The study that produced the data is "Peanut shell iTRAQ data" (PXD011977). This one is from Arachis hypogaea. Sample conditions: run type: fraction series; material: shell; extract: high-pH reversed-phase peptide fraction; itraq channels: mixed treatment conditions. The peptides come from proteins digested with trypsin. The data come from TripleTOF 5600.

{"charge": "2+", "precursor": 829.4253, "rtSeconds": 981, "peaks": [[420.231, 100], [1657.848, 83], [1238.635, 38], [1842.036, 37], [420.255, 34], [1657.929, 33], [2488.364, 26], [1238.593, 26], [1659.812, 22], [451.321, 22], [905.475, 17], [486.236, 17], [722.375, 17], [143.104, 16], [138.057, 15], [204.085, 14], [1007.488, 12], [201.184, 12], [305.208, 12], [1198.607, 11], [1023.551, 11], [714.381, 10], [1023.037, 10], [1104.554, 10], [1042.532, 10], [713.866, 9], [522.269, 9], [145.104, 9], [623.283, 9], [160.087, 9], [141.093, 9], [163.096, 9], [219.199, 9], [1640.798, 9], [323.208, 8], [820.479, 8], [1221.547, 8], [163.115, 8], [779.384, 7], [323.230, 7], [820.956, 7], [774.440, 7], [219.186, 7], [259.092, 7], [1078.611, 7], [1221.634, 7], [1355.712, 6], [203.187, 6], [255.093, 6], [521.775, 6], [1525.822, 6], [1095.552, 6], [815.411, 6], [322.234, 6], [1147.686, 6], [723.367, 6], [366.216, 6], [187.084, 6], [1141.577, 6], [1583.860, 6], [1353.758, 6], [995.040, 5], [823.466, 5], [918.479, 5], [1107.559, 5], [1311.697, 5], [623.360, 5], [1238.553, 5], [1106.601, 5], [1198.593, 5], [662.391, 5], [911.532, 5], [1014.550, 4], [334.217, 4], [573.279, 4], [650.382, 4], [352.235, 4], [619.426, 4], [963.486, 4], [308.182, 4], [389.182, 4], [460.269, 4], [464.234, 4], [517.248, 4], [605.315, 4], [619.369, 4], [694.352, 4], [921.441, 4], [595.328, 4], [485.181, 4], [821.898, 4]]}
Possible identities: {"(+304.21)-DPPYQHVGIDVN": 0.75, "other": 0.25}
Ions assigned: 1238.635: y(11), 905.475: b(5), 1042.532: b(6), 521.775: b(6)++, 1141.577: b(7), 1198.607: b(8), 1311.697: b(9), 713.866: b(10)++, 1525.822: b(11), 1657.848: precursor